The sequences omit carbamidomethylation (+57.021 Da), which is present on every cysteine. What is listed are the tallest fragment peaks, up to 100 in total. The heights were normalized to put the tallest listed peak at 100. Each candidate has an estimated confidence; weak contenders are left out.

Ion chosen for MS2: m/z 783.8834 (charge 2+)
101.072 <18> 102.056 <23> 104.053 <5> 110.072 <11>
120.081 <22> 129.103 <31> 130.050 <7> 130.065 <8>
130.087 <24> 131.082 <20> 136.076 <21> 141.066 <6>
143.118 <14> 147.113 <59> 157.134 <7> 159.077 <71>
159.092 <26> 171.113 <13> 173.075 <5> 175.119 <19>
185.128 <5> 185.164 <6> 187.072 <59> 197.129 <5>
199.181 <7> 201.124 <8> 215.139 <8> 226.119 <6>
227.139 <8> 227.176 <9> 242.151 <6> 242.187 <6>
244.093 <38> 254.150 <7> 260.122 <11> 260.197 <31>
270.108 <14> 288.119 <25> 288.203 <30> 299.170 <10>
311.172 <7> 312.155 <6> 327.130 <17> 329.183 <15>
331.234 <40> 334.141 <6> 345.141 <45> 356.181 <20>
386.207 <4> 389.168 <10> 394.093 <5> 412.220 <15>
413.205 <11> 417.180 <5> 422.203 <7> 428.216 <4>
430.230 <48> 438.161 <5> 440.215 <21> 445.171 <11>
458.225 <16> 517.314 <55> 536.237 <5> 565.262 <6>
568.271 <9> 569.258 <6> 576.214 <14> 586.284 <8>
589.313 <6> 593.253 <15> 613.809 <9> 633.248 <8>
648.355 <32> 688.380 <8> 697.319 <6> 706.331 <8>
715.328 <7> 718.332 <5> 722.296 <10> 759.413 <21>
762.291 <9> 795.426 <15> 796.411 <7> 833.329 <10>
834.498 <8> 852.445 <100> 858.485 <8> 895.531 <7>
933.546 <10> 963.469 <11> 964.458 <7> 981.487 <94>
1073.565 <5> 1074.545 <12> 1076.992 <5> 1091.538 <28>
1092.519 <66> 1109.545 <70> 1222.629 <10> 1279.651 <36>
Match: TGEGLQEGFMWAIK [99%]
PTMs: none | Precursor mass error: -1.6 ppm | Explained intensity: 74% | Bonds covered: 12 of 13 | Measured neutral mass: 1565.752 Da | Order not shown by the fragments: T1-G2
Assigned peaks: [(101.072, "immonium Q"), (102.056, "immonium E"), (104.053, "immonium M"), (120.081, "immonium F"), (129.103, "y1-H2O"), (130.087, "y1-NH3"), (131.082, "a2"), (141.066, "b2-H2O"), (143.118, "internal GL-CO"), (147.113, "y1"), (157.134, "internal AI-CO"), (159.077, "b2"), (159.092, "immonium W"), (171.113, "internal GL"), (185.128, "internal AI"), (187.072, "internal GE"), (242.151, "internal LQ"), (242.187, "y2-H2O"), (244.093, "internal GEG"), (260.122, "a3"), (260.197, "y2"), (270.108, "b3-H2O"), (288.119, "b3"), (299.170, "internal GLQ"), (327.130, "b4-H2O"), (331.234, "y3"), (334.141, "internal EGF"), (345.141, "b4"), (389.168, "internal MWA"), (428.216, "internal EGLQ"), (430.230, "a5"), (440.215, "b5-H2O"), (458.225, "b5"), (517.314, "y4"), (536.237, "internal FMWA"), (568.271, "b6-H2O"), (569.258, "b6-NH3"), (586.284, "b6"), (648.355, "y5"), (697.319, "b7-H2O"), (715.328, "b7"), (795.426, "y6"), (852.445, "y7"), (963.469, "y8-H2O"), (964.458, "y8-NH3"), (981.487, "y8"), (1091.538, "y9-H2O"), (1092.519, "y9-NH3"), (1109.545, "y9"), (1222.629, "y10"), (1279.651, "y11")]

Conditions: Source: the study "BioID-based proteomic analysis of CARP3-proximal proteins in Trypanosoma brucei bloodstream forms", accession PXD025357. The sample is from Trypanosoma brucei. Digestion: trypsin. Run on Q Exactive. Multiply charged fragments may be listed at their singly charged m/z, since the data were charge-deconvoluted.